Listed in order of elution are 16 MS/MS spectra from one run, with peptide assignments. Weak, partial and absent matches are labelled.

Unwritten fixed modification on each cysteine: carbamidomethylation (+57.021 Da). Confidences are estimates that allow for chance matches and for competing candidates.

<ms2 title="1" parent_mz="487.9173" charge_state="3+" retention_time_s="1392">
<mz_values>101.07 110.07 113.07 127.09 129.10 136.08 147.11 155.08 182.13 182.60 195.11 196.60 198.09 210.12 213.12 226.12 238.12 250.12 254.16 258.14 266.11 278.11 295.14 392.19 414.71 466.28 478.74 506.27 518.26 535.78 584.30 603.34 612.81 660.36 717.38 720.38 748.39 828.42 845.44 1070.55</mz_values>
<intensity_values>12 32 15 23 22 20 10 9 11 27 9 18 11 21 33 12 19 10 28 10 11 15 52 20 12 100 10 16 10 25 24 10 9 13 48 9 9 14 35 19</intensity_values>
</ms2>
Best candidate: no peptide assigned
Measured neutral mass: 1460.730 Da

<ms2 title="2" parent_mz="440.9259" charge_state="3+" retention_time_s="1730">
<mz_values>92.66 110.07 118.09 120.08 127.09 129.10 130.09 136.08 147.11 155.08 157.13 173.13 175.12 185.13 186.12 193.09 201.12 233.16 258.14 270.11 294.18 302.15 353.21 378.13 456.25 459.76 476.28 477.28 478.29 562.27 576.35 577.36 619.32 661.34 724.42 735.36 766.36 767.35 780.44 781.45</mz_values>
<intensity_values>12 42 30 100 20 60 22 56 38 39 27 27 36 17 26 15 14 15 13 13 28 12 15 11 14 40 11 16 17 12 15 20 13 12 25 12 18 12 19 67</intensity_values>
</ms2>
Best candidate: LAGKPTHVNVSVV
Match probability: 70%
Could also be: none found
Measured neutral mass: 1319.756 Da
Peak assignments: y1 (118.09); b2 (185.13); b7^2 (353.21); b9^2 (459.76); a2 (157.13); immonium H (110.07)

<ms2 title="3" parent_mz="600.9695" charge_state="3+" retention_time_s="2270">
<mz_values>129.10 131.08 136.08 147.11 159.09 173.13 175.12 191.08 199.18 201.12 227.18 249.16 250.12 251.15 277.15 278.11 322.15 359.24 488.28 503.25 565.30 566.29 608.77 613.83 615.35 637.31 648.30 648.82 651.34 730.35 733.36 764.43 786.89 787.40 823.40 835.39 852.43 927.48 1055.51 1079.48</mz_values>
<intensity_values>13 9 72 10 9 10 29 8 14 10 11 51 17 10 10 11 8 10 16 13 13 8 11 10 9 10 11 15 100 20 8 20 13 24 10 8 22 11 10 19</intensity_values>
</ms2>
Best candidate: SATVILHSGSDMVQAER
Match probability: 85%
Could also be: none found
Modifications: none
Molecular formula: C74H125N23O27S
Mass error: +1.7 ppm
Explained intensity: 13%
Measured neutral mass: 1799.887 Da
Peak assignments: y1 (175.12); y4 (503.25); y6 (733.36); y10 (1079.48); y11^2 (608.77); a2 (131.08)

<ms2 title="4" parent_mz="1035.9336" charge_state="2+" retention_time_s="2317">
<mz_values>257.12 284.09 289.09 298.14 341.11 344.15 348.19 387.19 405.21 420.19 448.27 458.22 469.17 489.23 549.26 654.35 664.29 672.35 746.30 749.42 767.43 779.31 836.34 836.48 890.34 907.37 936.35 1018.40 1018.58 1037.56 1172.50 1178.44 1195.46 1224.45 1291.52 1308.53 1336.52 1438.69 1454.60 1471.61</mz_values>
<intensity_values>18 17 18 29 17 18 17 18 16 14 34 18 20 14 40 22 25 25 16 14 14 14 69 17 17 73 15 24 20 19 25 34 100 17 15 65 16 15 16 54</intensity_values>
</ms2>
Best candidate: LS[Formyl]DAGQYLCQAGDDSNSNK
Match probability: 70%
Could also be: none found
Measured neutral mass: 2069.853 Da
Peak assignments: y3 (348.19); y5 (549.26); y6 (664.29); y7 (779.31); y8 (836.34); y9 (907.37); y11 (1195.46); y12 (1308.53); y13 (1471.61); b3 (344.15); y9-NH3 (890.34); y10-NH3 (1018.40); y11-NH3 (1178.44); y12-NH3 (1291.52); y13-NH3 (1454.60); b7-NH3 (746.30); int AGQ (257.12); int CQ (289.09); int QYL (405.21); int AGQY (420.19)

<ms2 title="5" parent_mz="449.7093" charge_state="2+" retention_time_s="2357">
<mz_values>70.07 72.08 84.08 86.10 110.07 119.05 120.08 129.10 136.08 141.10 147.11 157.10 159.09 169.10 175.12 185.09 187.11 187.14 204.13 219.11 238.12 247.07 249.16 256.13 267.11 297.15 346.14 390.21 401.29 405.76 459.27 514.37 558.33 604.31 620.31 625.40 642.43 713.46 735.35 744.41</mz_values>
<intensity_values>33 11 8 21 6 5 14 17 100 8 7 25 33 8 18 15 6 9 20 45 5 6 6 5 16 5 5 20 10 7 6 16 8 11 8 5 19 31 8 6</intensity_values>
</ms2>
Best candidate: YMDVWGK
Match probability: 85%
Could also be: none found
Modifications: none
Molecular formula: C42H59N9O11S
Mass error: -1.6 ppm
Explained intensity: 43%
Measured neutral mass: 897.404 Da
Peak assignments: y1 (147.11); y2 (204.13); y3 (390.21); y5 (604.31); y6 (735.35); y1-H2O (129.10); y2-NH3 (187.11); a2 (267.11); int MDV (346.14); immonium V (72.08); immonium K-NH3 (84.08); immonium Y (136.08); immonium W (159.09)

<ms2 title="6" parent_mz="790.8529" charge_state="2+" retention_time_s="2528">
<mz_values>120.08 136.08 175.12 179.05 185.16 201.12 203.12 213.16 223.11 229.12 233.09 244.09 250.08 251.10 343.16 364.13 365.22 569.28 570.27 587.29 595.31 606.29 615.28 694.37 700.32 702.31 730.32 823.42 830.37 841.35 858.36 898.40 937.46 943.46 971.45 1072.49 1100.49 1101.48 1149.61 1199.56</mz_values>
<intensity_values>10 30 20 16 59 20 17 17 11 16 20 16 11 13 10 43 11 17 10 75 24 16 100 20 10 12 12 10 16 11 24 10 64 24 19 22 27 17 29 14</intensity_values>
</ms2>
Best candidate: YSMVELQDPNS[Formyl]NR
Match probability: 65%
Could also be: none found
Measured neutral mass: 1579.691 Da
Peak assignments: y1 (175.12); y5 (615.28); y6 (730.32); y7 (858.36); y8 (971.45); y9 (1100.49); y10 (1199.56); b2 (251.10); y7-NH3 (841.35); y12-H2O^2 (700.32); b2-H2O (233.09); b3-H2O (364.13); a2 (223.11); immonium Y (136.08)

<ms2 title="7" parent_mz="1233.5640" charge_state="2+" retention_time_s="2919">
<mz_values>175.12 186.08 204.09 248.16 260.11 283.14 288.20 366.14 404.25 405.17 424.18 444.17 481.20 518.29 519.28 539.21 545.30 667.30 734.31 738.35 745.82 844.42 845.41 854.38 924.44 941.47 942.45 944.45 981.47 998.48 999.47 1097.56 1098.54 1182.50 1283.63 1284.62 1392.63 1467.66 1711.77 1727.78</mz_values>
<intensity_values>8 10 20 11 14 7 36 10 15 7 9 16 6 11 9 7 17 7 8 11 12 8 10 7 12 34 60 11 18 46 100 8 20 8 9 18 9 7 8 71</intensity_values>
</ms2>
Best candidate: YFENGKDVNDWVGPPNDN[Deamidated]GVTK
Match probability: 75%
Could also be: YFENGKDVNDWVGPPN[Deamidated]DNGVTK [15%]
The peaks do not settle the modification site.
Measured neutral mass: 2465.113 Da
Peak assignments (first sequence): y2 (248.16); y4 (404.25); y5 (519.28); y8 (845.41); y9 (942.45); y10 (999.47); y11 (1098.54); y12 (1284.62); y16 (1727.78); b7 (854.38); b10 (1182.50); b12 (1467.66); y9-H2O (924.44); y10-H2O (981.47); a2 (283.14); int PPND (424.18); int DVND (444.17); int PPNDN[Deamidated] (539.21)

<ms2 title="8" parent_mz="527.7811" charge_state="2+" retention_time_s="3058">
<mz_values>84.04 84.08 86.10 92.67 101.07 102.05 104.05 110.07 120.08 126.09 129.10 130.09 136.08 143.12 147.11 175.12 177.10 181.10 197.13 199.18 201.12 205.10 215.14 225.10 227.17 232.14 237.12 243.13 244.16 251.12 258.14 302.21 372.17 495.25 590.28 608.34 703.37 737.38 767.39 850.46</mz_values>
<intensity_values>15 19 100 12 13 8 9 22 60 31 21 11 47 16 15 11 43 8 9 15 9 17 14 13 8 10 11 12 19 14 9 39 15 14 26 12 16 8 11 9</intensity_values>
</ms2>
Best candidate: GFLEIGYQK
Match probability: 99%
Could also be: none found
Modifications: none
Molecular formula: C50H75N11O14
Mass error: -1.8 ppm
Explained intensity: 58%
Measured neutral mass: 1053.548 Da
Peak assignments: y1 (147.11); y4 (495.25); y5 (608.34); y6 (737.38); y7 (850.46); b2 (205.10); y1-H2O (129.10); y1-NH3 (130.09); y2-NH3 (258.14); a2 (177.10); int LE-CO (215.14); int LE (243.13); immonium E-H2O (84.04); immonium K-NH3 (84.08); immonium L/I (86.10); immonium Q (101.07); immonium E (102.05); immonium F (120.08); immonium Y (136.08)

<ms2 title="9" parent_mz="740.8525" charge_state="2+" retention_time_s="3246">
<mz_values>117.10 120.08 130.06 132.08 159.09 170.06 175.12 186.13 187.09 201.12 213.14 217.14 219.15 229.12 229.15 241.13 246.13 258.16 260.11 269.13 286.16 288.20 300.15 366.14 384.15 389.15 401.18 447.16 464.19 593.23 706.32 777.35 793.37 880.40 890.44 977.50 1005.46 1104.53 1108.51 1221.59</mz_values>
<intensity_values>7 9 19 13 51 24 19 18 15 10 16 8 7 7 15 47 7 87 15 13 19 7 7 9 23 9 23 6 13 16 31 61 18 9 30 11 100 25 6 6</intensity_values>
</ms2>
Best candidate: VCLDLSPGYS[Formyl]DVK
Match probability: 30%
Could also be: VCLDLSPGYSDVK[Formyl] [5%]
The peaks do not settle the modification site.
Measured neutral mass: 1479.690 Da
Peak assignments (first sequence): y7 (793.37); y8 (880.40); y10 (1108.51); y11 (1221.59); b2 (260.11); b9 (1005.46); y2-NH3 (229.15); int CLD (389.15)

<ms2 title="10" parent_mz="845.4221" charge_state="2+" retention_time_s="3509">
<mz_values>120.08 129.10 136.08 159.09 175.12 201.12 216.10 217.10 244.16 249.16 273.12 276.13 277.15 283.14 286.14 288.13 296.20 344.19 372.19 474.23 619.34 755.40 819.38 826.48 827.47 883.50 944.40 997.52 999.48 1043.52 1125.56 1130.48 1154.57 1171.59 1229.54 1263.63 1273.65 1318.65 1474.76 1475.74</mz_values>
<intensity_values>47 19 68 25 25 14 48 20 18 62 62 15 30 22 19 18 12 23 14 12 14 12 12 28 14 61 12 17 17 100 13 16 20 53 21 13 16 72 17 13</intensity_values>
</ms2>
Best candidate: SQGVFQCGPAS[Formyl]VIGVR
Match probability: 80%
Could also be: none found
Measured neutral mass: 1688.830 Da
Peak assignments: y1 (175.12); y8 (826.48); y9 (883.50); y10 (1043.52); y11 (1171.59); y12 (1318.65); y14 (1474.76); b2 (216.10); b3 (273.12); b4 (372.19); y11-NH3 (1154.57); b9-NH3 (944.40); b12-NH3 (1229.54); a4 (344.19); int FQ (276.13); int AS[Formyl]V (286.14); immonium F (120.08)

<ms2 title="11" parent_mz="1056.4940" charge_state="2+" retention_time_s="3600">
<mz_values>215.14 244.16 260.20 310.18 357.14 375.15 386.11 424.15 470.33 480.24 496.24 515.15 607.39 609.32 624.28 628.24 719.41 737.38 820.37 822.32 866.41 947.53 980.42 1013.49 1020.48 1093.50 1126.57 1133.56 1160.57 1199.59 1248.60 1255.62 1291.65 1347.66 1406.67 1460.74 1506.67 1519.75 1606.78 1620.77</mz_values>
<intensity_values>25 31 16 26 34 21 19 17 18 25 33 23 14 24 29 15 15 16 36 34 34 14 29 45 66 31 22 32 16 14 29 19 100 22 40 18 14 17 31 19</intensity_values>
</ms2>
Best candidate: DSATMSLDPEEEAEHPIKI
Match probability: 90%
Could also be: none found
Modifications: none
Molecular formula: C89H142N22O35S
Mass error: +0.3 ppm
Explained intensity: 27%
Measured neutral mass: 2110.973 Da
Peak assignments: y2 (260.20); y4 (470.33); y5 (607.39); y11 (1291.65); y12 (1406.67); y14 (1606.78); b4 (375.15); y6-NH3 (719.41); b4-H2O (357.14)

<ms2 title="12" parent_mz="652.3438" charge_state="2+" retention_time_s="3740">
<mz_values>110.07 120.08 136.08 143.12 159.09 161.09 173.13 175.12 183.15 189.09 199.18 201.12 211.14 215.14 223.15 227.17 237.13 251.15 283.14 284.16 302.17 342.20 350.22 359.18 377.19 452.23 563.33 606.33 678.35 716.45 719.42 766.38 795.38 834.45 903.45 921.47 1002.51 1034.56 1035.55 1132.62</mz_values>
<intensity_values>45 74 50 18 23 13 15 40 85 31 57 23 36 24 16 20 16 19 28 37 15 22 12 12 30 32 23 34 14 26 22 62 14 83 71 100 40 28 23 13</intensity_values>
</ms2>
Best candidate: TSIVHLFEW[Oxidation]R
Match probability: 90%
Could also be: none found
Modifications: oxidation on W9
Molecular formula: C61H90N16O16
Mass error: +0.7 ppm
Explained intensity: 40%
Measured neutral mass: 1302.673 Da
Peak assignments: y1 (175.12); y2 (377.19); y5 (766.38); y6 (903.45); y6^2 (452.23); y7 (1002.51); b2 (189.09); b3 (302.17); y2-H2O (359.18); b3-H2O (284.16); a2 (161.09); int IVH (350.22); immonium H (110.07); immonium F (120.08); immonium W (159.09)

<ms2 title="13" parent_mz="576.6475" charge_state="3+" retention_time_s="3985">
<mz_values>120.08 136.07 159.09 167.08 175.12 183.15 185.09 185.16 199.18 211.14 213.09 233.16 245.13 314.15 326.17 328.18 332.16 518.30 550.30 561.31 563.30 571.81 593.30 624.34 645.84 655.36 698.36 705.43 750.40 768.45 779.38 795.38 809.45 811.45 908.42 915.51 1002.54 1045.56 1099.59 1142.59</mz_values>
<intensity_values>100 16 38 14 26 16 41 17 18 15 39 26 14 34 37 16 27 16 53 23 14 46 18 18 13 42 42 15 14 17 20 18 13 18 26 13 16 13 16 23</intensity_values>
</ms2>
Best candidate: no peptide assigned
Measured neutral mass: 1726.921 Da

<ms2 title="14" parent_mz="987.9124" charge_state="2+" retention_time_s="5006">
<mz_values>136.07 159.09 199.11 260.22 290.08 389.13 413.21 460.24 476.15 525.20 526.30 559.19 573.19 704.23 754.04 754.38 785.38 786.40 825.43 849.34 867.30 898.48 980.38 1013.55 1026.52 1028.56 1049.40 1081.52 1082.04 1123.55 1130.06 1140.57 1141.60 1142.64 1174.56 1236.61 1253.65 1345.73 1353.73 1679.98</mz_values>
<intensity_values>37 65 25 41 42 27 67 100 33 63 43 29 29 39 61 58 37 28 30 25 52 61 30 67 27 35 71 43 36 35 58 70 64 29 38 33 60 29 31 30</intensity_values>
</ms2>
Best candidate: CEWTEWFDVDFPTSGV
Match probability: 60%
Could also be: none found
Measured neutral mass: 1973.810 Da
Peak assignments: y5 (460.24); b2 (290.08); b3 (476.15); b4-H2O (559.19); immonium W (159.09)

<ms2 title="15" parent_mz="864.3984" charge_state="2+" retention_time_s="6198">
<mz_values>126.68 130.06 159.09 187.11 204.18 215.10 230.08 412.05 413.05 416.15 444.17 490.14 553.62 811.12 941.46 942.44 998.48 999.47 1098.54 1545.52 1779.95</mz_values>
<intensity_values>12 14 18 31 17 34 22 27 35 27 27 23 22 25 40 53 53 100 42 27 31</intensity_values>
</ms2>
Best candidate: DVNDWVGPPNDN[Deamidated]GVTK
Match probability: 70%
Could also be: DVNDWVGPPN[Deamidated]DNGVTK [15%]
The peaks do not settle the modification site.
Measured neutral mass: 1726.782 Da
Peak assignments (first sequence): y9 (942.44); y10 (999.47); y11 (1098.54); b2 (215.10); b4 (444.17); a2 (187.11); int ND (230.08); int NDW (416.15); immonium W (159.09)

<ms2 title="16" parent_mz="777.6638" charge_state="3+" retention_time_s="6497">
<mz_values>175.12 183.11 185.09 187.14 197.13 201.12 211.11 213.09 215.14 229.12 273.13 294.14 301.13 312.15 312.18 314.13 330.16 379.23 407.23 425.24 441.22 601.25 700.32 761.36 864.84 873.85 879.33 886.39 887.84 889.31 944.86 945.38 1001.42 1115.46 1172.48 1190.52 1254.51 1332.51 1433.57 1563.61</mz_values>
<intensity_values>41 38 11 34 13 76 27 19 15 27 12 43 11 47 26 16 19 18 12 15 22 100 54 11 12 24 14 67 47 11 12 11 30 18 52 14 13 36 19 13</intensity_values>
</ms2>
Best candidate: EVTINPDT[Formyl]TCGNDWVCEHR
Match probability: 70%
Could also be: EVTINPDTT[Formyl]CGNDWVCEHR [15%]
The peaks do not settle the modification site.
Measured neutral mass: 2329.970 Da
Peak assignments (first sequence): y1 (175.12); y2 (312.18); y3 (441.22); y4 (601.25); y4^2 (301.13); y5 (700.32); y6 (886.39); y7 (1001.42); y8 (1115.46); y9 (1172.48); y10 (1332.51); y11 (1433.57); y14^2 (887.84); y15^2 (944.86); b2 (229.12); b3 (330.16); y14-NH3^2 (879.33); b2-H2O (211.11); b3-H2O (312.15); b4-H2O (425.24); a2 (201.12); int PD-CO (185.09); int TI-CO (187.14); int TI-H2O (197.13); int PD (213.09); int TI (215.14)

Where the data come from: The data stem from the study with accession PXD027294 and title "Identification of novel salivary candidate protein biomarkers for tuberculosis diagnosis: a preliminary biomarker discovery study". Species of origin: Homo sapiens. Saliva from people presenting with symptoms suggestive of tuberculosis was profiled by label-free shotgun proteomics to find candidate diagnostic protein biomarkers. Eleven confirmed TB cases were age-matched with eleven patients with other respiratory diseases, and pooled TB and non-TB samples were also run. Sample details: material: saliva. Protein digestion was performed with trypsin. The measurements used Q Exactive as the mass spectrometer and HCD for fragmentation.